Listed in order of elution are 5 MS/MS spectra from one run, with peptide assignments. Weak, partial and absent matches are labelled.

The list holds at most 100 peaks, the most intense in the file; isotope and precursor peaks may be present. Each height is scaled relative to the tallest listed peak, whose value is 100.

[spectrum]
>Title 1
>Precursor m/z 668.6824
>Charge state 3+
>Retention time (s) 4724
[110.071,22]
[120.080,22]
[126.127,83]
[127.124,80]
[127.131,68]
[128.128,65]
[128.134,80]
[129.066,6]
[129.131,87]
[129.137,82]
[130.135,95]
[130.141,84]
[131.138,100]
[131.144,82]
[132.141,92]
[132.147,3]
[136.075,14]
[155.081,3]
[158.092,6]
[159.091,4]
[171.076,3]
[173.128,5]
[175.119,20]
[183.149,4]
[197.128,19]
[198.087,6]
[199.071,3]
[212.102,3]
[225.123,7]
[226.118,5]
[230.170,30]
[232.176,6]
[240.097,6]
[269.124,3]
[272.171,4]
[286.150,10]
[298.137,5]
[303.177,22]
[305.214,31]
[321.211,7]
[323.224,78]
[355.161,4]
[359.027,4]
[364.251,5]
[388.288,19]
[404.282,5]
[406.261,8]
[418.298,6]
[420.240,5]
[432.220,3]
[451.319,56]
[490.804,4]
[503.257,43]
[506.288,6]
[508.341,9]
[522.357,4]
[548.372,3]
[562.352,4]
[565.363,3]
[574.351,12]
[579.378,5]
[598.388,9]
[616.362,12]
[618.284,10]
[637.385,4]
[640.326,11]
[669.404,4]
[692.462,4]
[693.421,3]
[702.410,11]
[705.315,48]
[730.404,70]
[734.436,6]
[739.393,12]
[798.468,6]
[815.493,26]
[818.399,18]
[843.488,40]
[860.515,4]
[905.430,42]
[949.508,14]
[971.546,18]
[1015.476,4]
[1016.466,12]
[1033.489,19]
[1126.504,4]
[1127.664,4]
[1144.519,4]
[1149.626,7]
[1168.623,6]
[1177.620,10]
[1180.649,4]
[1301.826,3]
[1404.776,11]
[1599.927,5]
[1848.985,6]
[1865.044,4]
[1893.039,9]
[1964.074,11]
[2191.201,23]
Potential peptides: none found
Observed mass: 2003.025 Da

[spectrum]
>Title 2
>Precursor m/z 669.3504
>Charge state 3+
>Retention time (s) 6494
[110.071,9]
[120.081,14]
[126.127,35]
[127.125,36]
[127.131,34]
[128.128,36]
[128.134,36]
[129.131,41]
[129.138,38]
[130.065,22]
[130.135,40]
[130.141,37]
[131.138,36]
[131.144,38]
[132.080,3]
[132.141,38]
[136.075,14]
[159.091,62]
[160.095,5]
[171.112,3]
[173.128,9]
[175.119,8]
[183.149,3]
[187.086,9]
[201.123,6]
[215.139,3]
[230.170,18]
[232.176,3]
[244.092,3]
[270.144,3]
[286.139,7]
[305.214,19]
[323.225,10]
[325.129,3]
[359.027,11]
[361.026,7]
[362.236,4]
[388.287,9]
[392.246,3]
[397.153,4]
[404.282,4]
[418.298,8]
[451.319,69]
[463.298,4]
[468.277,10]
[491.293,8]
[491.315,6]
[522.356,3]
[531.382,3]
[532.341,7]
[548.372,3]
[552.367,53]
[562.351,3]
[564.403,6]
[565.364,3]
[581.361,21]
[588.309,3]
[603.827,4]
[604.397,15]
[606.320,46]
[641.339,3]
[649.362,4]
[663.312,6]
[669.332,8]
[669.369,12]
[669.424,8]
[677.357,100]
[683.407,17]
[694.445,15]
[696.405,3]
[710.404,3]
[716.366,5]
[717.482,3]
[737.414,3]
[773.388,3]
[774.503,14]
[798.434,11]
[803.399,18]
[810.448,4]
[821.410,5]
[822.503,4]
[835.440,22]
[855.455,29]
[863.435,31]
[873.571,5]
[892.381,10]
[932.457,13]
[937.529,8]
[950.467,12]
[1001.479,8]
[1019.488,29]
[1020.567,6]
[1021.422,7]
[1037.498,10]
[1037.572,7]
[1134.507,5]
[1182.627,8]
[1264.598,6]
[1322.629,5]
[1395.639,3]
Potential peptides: {"[+304.2071]-WDAWSSLGDMTK[+304.2071] picked at isotope +1": "near certain, 99%"}
Explained intensity: 70%
Protein: Acyl-CoA-binding domain-containing protein 5 (Acbd5, Q5XG73)
Observed mass: 2005.029 Da (M+1 peak)
Ions assigned: 677.357 [b3], 451.319 [y1], 159.091 [Imm-W], 552.367 [y2], 606.320 [b2], 129.131 [tag reporter], 130.135 [tag reporter], 132.141 [tag reporter], 131.144 [tag reporter], 129.138 [tag reporter], 130.141 [tag reporter], 131.138 [tag reporter], 128.134 [tag reporter], 128.128 [tag reporter], 127.125 [tag reporter], 126.127 [tag reporter], 127.131 [tag reporter], 863.435 [b4], 1019.488 [b6-H2O], 855.455 [y5], 835.440 [a4], 305.214 [tag ion], 683.407 [y3], 932.457 [b5-H2O], 950.467 [b5], 798.434 [y4], 1037.498 [b6], 173.128 [SL-CO internal], 491.293 [b1], 286.139 [LGD internal], 201.123 [SL internal], 160.095 [Imm-W iso1], 1322.629 [b9], 649.362 [a3], 463.298 [a1], 171.112 [LG internal], 588.309 [b2-H2O]

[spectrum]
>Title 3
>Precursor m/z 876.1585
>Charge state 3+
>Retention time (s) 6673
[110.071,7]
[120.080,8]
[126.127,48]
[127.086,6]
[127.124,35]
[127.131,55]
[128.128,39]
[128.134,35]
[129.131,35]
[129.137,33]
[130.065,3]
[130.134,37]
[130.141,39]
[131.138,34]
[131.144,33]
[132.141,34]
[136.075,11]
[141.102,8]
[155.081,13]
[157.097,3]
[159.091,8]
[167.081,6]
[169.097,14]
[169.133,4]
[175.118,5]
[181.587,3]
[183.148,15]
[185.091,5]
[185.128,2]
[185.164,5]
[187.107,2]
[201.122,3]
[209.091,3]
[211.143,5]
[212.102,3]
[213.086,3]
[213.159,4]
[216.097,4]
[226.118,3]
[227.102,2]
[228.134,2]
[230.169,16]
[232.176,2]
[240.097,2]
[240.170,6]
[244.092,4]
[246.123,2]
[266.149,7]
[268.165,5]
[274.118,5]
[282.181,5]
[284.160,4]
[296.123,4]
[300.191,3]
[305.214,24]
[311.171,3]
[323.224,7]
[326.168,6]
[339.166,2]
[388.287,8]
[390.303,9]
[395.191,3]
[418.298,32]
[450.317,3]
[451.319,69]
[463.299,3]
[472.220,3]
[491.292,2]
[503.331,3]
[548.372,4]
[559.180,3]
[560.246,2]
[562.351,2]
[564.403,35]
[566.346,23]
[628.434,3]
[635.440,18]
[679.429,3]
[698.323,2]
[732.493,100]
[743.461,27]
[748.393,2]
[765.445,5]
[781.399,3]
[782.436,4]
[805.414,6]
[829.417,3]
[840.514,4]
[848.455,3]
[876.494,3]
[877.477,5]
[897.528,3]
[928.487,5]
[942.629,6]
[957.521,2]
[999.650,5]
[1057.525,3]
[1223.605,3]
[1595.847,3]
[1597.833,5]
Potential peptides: {"IVSWSQAGVEPSVMGVGPIPAIK[+304.2071]": "near certain, 99%"}
Explained intensity: 68%
Observed mass: 2625.454 Da
Ions assigned: 732.493 [y4], 451.319 [y1], 127.131 [tag reporter], 126.127 [tag reporter], 128.128 [tag reporter], 130.141 [tag reporter], 130.134 [tag reporter], 564.403 [y2], 129.131 [tag reporter], 128.134 [tag reporter], 127.124 [tag reporter], 131.138 [tag reporter], 132.141 [tag reporter], 131.144 [tag reporter], 129.137 [tag reporter], 305.214 [tag ion], 635.440 [y3], 159.091 [Imm-W], 266.149 [PSV-H2O internal], 326.168 [VEP internal], 942.629 [y6], 282.181 [b3-H2O], 999.650 [y7], 928.487 [b9], 185.164 [a2], 268.165 [GPI internal], 284.160 [PSV internal], 213.159 [b2], 311.171 [GVGP internal], 1057.525 [b10], 1223.605 [b12-H2O], 300.191 [b3], 472.220 [PSVMG internal], 829.417 [b8], 228.134 [AGV internal]

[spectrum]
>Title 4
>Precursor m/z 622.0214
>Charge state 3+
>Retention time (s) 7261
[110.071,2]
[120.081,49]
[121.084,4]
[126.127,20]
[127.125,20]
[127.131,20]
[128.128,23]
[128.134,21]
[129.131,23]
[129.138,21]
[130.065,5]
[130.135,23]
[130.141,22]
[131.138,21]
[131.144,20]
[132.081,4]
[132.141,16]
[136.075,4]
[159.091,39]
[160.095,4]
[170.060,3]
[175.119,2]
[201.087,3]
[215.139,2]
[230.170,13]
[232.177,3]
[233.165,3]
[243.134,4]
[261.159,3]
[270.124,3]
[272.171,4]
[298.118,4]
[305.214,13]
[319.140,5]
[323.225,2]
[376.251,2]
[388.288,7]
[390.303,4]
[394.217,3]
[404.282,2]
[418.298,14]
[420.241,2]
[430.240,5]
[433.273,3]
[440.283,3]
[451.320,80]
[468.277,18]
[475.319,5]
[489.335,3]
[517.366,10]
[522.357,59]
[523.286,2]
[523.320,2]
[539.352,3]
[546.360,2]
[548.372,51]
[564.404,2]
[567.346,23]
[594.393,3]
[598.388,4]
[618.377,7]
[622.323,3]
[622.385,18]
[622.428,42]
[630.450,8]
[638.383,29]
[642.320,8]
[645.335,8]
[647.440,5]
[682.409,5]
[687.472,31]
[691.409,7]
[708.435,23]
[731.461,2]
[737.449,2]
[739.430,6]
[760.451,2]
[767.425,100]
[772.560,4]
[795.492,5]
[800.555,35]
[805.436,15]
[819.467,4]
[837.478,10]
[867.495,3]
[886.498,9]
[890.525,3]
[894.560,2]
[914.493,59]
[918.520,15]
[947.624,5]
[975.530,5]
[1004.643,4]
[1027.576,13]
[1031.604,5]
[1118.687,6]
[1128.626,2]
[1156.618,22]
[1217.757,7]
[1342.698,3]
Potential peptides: {"[+304.2071]-YVAEFLEWAK[+304.2071]": "near certain, 99%"}
Explained intensity: 66%
Protein: Serine/threonine-protein kinase MRCK beta (Cdc42bpb, Q7TT50)
Observed mass: 1863.042 Da
Ions assigned: 767.425 [b4], 451.320 [y1], 522.357 [y2], 914.493 [b5], 120.081 [Imm-F], 159.091 [Imm-W], 638.383 [b3], 128.128 [tag reporter], 130.135 [tag reporter], 567.346 [b2], 708.435 [y3], 129.131 [tag reporter], 130.141 [tag reporter], 1156.618 [b7], 129.138 [tag reporter], 131.138 [tag reporter], 128.134 [tag reporter], 126.127 [tag reporter], 127.125 [tag reporter], 131.144 [tag reporter], 127.131 [tag reporter], 468.277 [b1], 132.141 [tag reporter], 1027.576 [b6], 305.214 [tag ion], 837.478 [y4], 886.498 [a5], 691.409 [y3-NH3], 739.430 [a4], 160.095 [Imm-W iso1], 121.084 [Imm-F iso1], 819.467 [y4-H2O], 136.075 [Imm-Y], 243.134 [LE internal], 440.283 [a1], 233.165 [FL-CO internal], 201.087 [AE internal], 1342.698 [b8], 261.159 [FL internal], 539.352 [a2], 1128.626 [a7], 215.139 [LE-CO internal]

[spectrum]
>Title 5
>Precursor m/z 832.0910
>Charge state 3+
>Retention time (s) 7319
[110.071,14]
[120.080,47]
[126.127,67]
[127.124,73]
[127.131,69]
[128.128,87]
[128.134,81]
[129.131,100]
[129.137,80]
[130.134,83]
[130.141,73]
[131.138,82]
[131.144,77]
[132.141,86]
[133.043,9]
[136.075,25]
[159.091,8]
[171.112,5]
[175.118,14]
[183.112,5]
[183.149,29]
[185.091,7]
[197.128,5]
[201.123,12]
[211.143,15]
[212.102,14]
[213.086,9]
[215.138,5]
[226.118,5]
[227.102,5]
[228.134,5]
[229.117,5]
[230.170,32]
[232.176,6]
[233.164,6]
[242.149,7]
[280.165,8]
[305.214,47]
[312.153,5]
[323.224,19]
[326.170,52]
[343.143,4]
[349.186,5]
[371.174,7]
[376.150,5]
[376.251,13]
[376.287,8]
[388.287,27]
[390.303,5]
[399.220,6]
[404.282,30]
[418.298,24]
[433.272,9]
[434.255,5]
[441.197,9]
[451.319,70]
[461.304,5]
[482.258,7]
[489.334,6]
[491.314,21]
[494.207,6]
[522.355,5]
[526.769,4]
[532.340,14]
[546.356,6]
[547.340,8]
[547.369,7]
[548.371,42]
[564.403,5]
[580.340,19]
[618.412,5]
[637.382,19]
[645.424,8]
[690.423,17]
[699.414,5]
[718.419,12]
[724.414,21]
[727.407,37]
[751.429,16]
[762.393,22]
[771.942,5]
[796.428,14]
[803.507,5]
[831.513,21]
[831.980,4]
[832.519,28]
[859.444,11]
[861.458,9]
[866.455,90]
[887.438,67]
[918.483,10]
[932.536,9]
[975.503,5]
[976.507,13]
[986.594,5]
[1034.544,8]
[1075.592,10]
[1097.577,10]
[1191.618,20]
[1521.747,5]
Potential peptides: {"[+304.2071]-AGFFC[+57.0215]PIC[+57.0215]SLFYSGEK[+304.2071] picked at isotope +3": "very likely, 90%"}
Explained intensity: 61%
Observed mass: 2493.251 Da (M+3 peak)
Ions assigned: 129.131 [tag reporter], 128.128 [tag reporter], 132.141 [tag reporter], 130.134 [tag reporter], 131.138 [tag reporter], 128.134 [tag reporter], 129.137 [tag reporter], 131.144 [tag reporter], 127.124 [tag reporter], 130.141 [tag reporter], 451.319 [y1], 127.131 [tag reporter], 887.438 [b5], 126.127 [tag reporter], 305.214 [tag ion], 120.080 [Imm-F], 727.407 [b4], 136.075 [Imm-Y], 724.414 [y4], 580.340 [b3], 637.382 [y3], 376.251 [b1], 859.444 [a5], 1097.577 [b7], 133.043 [Imm-C(cam)], 433.272 [b2], 1034.544 [y6], 371.174 [C[+57.0215]PI internal], 699.414 [a4]

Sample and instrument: organism=Mus musculus. Sample conditions: material: chondrocytes; extract: total protein (unenriched); fraction: 01. Proteolytic enzyme: trypsin. The peptides were measured on Orbitrap Fusion Lumos.